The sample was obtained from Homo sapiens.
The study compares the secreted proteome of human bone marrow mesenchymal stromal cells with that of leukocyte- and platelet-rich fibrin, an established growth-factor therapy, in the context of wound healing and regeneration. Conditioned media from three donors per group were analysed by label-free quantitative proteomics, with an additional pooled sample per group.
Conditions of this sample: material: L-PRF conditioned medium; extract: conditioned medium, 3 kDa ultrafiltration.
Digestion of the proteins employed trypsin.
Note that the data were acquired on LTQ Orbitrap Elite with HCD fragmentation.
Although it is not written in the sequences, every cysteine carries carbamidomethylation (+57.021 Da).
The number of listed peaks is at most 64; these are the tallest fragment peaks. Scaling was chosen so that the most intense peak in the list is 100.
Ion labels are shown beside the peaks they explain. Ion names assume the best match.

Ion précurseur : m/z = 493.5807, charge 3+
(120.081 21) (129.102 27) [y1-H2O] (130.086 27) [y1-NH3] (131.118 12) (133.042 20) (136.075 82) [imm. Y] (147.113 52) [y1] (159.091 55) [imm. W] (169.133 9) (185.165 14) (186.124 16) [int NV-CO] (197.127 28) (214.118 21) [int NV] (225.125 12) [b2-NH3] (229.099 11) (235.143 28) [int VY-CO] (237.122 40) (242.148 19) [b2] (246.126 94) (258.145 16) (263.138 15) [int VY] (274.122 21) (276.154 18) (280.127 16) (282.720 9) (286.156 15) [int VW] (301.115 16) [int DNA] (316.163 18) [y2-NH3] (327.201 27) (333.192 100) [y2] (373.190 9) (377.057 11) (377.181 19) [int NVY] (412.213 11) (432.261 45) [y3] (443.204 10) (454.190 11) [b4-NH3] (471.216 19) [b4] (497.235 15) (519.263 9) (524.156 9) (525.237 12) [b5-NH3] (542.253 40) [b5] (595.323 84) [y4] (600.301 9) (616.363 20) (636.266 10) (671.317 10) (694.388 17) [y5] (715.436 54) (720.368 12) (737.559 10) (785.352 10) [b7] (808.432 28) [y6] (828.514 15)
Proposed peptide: LQDNAENVYVWK (secure, 99%)
Modified residues: none | Calculated monoisotopic mass: 1477.7201 Da | Intensity explained: 58% | Bond coverage: 9 of 11 | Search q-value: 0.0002 | Taxon: Homo sapiens | Termini: one end was not made by the enzyme | Order taken from the database: L1-Q2, D3-N4